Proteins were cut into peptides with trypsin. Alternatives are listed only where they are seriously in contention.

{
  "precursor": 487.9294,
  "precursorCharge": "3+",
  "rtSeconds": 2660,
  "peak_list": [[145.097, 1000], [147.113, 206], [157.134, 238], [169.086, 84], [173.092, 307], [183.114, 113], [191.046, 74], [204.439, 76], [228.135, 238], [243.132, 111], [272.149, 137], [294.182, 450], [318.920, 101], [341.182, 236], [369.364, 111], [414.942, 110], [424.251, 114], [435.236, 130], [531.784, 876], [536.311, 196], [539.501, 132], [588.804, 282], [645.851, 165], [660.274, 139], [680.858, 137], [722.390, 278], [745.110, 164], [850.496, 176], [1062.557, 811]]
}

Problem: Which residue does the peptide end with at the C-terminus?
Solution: Residue: lysine (K).

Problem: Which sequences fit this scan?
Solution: TALNPDKWLEFK - 99%

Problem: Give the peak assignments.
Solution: 145.097 is a2, 147.113 is y1, 173.092 is b2, 228.135 is int(LN), 243.132 is int(LE), 294.182 is y2, 341.182 is int(PDK), 531.784 is y8^2, 536.311 is y4, 588.804 is y9^2, 680.858 is y11^2, 722.390 is y5, 850.496 is y6, 1062.557 is y8

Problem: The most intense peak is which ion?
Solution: That's a2 at m/z 145.097, in other words the first 2 residues (TA), charge 1+, minus CO.